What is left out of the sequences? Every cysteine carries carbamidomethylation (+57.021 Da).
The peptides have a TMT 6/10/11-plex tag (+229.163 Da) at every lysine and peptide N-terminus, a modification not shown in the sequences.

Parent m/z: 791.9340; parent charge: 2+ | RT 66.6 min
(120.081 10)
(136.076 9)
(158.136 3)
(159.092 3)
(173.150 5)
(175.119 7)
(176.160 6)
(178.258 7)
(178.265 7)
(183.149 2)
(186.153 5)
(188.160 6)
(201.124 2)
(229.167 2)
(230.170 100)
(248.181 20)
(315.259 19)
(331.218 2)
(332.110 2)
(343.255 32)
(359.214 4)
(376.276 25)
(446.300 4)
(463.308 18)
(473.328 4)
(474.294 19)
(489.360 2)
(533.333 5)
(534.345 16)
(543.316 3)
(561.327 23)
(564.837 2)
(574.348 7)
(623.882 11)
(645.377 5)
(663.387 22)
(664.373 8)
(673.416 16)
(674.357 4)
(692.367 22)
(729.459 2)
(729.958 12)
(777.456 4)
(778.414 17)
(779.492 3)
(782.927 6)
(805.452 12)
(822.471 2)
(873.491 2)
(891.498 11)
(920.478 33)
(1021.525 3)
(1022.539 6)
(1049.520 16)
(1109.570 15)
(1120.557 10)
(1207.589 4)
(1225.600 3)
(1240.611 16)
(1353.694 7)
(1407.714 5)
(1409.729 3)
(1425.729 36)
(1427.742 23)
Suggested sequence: LMSMIDEASK
Confidence in the match: high
Next best: none
PTMs: only the fixed ones
Elemental formula: C62[13C]8H121N13[15N]2O21S2
Theoretical neutral mass: 1581.8512 Da
Precursor mass error: +1.4 ppm
Bond coverage: 9 of 9
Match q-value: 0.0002
Residues the ladder does not order: none
Assigned peaks: whole tag 230.170, a1 315.259, b1 343.255, y1 376.276, a2 446.300, y2 463.308, b2 474.294, a3 533.333, y3 534.345, b3-H2O 543.316, b3 561.327, y4-H2O 645.377, y4 663.387, a4 664.373, b4-H2O 674.357, b4 692.367, a5 777.456, y5 778.414, precursor-H2O++ 782.927, b5 805.452, y6-H2O 873.491, y6 891.498, b6 920.478, a7 1021.525, y7 1022.539, b7 1049.520, y8 1109.570, b8 1120.557, b9 1207.589, y9 1240.611

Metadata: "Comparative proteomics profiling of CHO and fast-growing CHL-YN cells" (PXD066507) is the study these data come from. This sample is of Cricetulus griseus origin. Conditions of this sample: tmt channels: CHO-K1-IgG cells, CHL-YN-IgG cells, lung tissue (triplicates); fraction: 12. Enzyme: trypsin. The spectra come from Orbitrap Fusion Lumos, and fragmentation was by HCD.